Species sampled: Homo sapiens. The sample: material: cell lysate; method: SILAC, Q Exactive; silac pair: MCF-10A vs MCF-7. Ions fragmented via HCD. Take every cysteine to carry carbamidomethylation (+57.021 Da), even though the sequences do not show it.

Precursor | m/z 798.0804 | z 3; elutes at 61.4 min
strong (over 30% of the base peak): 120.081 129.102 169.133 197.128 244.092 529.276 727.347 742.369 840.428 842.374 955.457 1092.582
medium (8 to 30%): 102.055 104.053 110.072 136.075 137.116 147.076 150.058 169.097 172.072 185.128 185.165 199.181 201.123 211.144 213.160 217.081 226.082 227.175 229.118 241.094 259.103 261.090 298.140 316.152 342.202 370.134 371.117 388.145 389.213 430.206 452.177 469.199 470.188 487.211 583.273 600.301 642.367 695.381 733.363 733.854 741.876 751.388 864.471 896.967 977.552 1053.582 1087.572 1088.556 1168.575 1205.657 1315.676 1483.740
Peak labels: 102.055 = imm. E, 110.072 = imm. H, 120.081 = imm. F, 129.102 = y1-H2O, 169.097 = int(PA), 169.133 = int(PV-CO), 172.072 = b2, 185.165 = int(VI-CO), 197.128 = int(PV), 199.181 = int(IL-CO), 201.123 = int(EV-CO), 211.144 = int(LP), 213.160 = int(VI), 217.081 = int(SE), 227.175 = int(IL), 229.118 = int(EV), 241.094 = b3-H2O, 259.103 = b3, 298.140 = int(SEV-H2O), 316.152 = int(SEV), 342.202 = int(EVI), 370.134 = b4-H2O, 371.117 = b4-NH3, 388.145 = b4, 389.213 = y4, 430.206 = int(PAFN), 469.199 = b5-H2O, 470.188 = b5-NH3, 487.211 = b5, 529.276 = int(PAFNV), 583.273 = b6-NH3, 600.301 = b6, 695.381 = b7-H2O, 727.347 = y8, 733.363 = y15-H2O++, 733.854 = y15-NH3++, 742.369 = y15++, 840.428 = y17++, 842.374 = y9, 896.967 = y18++, 955.457 = y10, 1168.575 = y12, 1483.740 = y15
Potential peptides:
* GNSEVILPVPAFNVIN(+0.98)GGSHAGNK: firm, 99%
Theoretical neutral mass: 2391.2183 Da
Bonds covered: 12 of 23